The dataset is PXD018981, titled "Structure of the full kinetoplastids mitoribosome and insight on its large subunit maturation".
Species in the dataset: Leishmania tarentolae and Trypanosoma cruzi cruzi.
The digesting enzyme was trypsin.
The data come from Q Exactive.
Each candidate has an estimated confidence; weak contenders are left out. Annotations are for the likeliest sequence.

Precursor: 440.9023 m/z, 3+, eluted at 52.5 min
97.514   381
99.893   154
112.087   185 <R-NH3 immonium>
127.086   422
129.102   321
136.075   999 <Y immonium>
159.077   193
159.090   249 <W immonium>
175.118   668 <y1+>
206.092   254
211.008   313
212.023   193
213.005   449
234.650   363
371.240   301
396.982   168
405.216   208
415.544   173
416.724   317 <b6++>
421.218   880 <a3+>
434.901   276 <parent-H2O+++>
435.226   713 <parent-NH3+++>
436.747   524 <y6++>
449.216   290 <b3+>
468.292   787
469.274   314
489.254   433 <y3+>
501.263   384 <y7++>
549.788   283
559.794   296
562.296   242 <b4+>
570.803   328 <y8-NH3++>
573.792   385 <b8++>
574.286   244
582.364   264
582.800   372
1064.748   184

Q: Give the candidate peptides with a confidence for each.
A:
- YRELNRWQR, 98%

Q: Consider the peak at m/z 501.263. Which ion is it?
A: The ion observed at m/z 501.263 is y7++. It represents the last 7 residues (ELNRWQR), charge 2+.